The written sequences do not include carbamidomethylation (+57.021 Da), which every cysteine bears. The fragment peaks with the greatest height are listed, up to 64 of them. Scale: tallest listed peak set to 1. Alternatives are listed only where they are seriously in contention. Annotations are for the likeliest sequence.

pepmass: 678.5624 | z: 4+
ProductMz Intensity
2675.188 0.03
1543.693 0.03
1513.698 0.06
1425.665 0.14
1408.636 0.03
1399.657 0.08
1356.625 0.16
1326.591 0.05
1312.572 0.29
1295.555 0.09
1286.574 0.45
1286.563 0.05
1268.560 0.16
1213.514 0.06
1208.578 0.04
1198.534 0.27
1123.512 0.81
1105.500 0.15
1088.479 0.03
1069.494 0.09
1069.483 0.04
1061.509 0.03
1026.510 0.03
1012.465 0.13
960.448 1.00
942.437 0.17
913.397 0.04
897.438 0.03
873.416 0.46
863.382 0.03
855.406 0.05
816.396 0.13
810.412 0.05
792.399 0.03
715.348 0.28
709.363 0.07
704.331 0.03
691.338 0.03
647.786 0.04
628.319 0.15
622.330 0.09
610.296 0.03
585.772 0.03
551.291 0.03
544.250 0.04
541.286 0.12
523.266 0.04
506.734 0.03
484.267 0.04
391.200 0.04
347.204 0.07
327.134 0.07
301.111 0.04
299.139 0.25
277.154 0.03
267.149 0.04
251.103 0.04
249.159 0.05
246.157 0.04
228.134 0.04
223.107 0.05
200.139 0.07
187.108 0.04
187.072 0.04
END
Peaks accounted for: 187.072 is int. GE, 187.108 is b2, 200.139 is int. LN-28, 223.107 is int. YS-28, 228.134 is int. LN, 246.157 is y2, 249.159 is int. LY-28, 251.103 is int. YS, 267.149 is b5-18^2, 277.154 is int. LY, 299.139 is int. YY-28, 327.134 is int. YY, 347.204 is y3, 391.200 is int. NLY, 484.267 is y4, 506.734 is b10^2, 541.286 is y5, 551.291 is b5, 622.330 is b6, 628.319 is y6, 647.786 is b13-18^2, 704.331 is b14-18^2, 709.363 is b7, 715.348 is y7, 792.399 is b8-18, 810.412 is b8, 816.396 is y8, 855.406 is y9-18, 873.416 is y9, 897.438 is b9, 942.437 is y10-18, 960.448 is y10, 1012.465 is b10, 1069.494 is b11, 1105.500 is y11-18, 1123.512 is y11, 1198.534 is b12, 1268.560 is y12-18, 1286.574 is y12, 1295.555 is b13-17, 1312.572 is b13, 1399.657 is y13, 1408.636 is b14-17, 1425.665 is b14, 1513.698 is y14
Top candidate: VSLNHASTSDGENLYYSGTSSGHTAR
Estimated confidence: near certain, 99%
Could also be: n/a
Molecular formula: C112H171N35O44
Precursor mass error: -0.5 ppm
Taxon: Nematostella vectensis
Neutral mass: 2710.220 Da
Order not shown by the fragments: V1-S2, L3-H5, A25-R26

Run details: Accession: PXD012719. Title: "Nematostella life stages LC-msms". The sample under study is from Nematostella vectensis. Protease: trypsin. Tandem mass spectra were obtained on Q Exactive. Processing: isotope clusters collapsed and converted to charge 1; other peaks left as measured.